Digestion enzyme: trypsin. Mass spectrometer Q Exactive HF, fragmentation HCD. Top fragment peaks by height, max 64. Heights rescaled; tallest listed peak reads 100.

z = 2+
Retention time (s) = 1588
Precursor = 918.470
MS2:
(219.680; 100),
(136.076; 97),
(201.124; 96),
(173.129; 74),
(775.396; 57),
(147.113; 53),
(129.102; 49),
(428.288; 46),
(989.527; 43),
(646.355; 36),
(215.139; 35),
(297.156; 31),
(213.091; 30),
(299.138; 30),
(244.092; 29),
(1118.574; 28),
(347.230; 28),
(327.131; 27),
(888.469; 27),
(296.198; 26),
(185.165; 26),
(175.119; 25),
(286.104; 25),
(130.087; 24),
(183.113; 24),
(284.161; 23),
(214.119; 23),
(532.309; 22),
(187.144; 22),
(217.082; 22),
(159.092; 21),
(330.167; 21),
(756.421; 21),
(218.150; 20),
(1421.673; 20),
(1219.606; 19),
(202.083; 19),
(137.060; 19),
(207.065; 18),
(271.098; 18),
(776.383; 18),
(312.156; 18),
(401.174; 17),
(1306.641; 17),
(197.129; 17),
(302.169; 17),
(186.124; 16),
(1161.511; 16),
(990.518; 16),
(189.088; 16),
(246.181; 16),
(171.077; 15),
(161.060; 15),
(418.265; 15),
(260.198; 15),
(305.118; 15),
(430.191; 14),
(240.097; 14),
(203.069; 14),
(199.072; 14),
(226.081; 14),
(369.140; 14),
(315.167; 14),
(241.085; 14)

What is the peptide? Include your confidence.
LSLTDSTETIENNATVK
Est. probability: 0.99

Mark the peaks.
147.113 [y1]; 246.181 [y2]; 347.230 [y3]; 418.265 [y4]; 532.309 [y5]; 646.355 [y6]; 775.396 [y7]; 888.469 [y8]; 989.527 [y9]; 1118.574 [y10]; 1219.606 [y11]; 1306.641 [y12]; 1421.673 [y13]; 201.124 [b2]; 129.102 [y1-H2O]; 130.087 [y1-NH3]; 183.113 [b2-H2O]; 296.198 [b3-H2O]; 173.129 [a2]; 284.161 [int. SLT-H2O]; 302.169 [int. SLT]; 312.156 [int. LTD-H2O]; 330.167 [int. LTD]

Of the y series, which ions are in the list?
y1, y2, y3, y4, y5, y6, y7, y8, y9, y10, y11, y12 and y13.